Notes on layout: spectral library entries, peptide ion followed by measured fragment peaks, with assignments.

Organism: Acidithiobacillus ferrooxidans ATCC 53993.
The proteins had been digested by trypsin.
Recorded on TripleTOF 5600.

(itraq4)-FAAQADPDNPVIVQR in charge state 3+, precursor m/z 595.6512
mz=101.076 int=170
mz=110.073 int=229
mz=145.109 int=392 [tag ion]
mz=175.119 int=351 [y1]
mz=213.084 int=170
mz=228.171 int=174
mz=249.123 int=154
mz=286.140 int=211
mz=292.180 int=214 [b1]
mz=301.203 int=198
mz=303.184 int=183
mz=357.257 int=155
mz=363.219 int=381 [b2]
mz=386.199 int=155
mz=402.254 int=243
mz=406.254 int=186 [a3]
mz=434.249 int=947 [b3]
mz=451.279 int=323
mz=477.301 int=168
mz=487.258 int=219
mz=515.326 int=672 [y4]
mz=520.325 int=179
mz=532.262 int=170
mz=534.297 int=157
mz=543.309 int=216
mz=562.310 int=788 [b4]
mz=573.278 int=182
mz=588.308 int=198
mz=614.396 int=424 [y5]
mz=633.346 int=340 [b5]
mz=694.394 int=216
mz=704.358 int=410
mz=711.458 int=1000 [y6]
mz=748.373 int=737 [b6]
mz=791.438 int=205
mz=825.484 int=353 [y7]
mz=918.439 int=178
mz=940.504 int=178 [y8]
mz=951.486 int=183
mz=1038.568 int=158
Match confidence: very high, 99%

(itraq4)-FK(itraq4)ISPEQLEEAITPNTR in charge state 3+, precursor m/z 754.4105
mz=145.110 int=267 [tag ion]
mz=259.117 int=185
mz=276.163 int=184 [y2]
mz=301.198 int=193
mz=313.151 int=189 [internal TPN]
mz=325.233 int=200
mz=355.160 int=336 [internal PEQ]
mz=374.199 int=188
mz=470.232 int=521 [y4-NH3]
mz=487.261 int=635 [y4]
mz=500.243 int=195
mz=504.306 int=235
mz=536.373 int=234 [a2]
mz=544.292 int=432
mz=564.372 int=816 [b2]
mz=588.304 int=552 [y5]
mz=614.361 int=206
mz=620.359 int=187
mz=649.449 int=235 [a3]
mz=677.451 int=436 [b3]
mz=701.389 int=606 [y6]
mz=745.366 int=258
mz=746.479 int=458 [b4-H2O]
mz=764.483 int=424
mz=764.488 int=613 [b4]
mz=772.429 int=876 [y7]
mz=883.456 int=255 [y8-H2O]
mz=901.466 int=1000 [y8]
mz=962.586 int=219 [a6]
mz=962.592 int=201
mz=974.512 int=198
mz=990.575 int=453
mz=990.585 int=616 [b6]
mz=1012.508 int=212 [y9-H2O]
mz=1030.505 int=769 [y9]
mz=1118.635 int=912
mz=1118.639 int=407 [b7]
mz=1143.582 int=560 [y10]
mz=1231.718 int=211 [b8]
mz=1360.776 int=201 [b9]
Match confidence: very high, 99%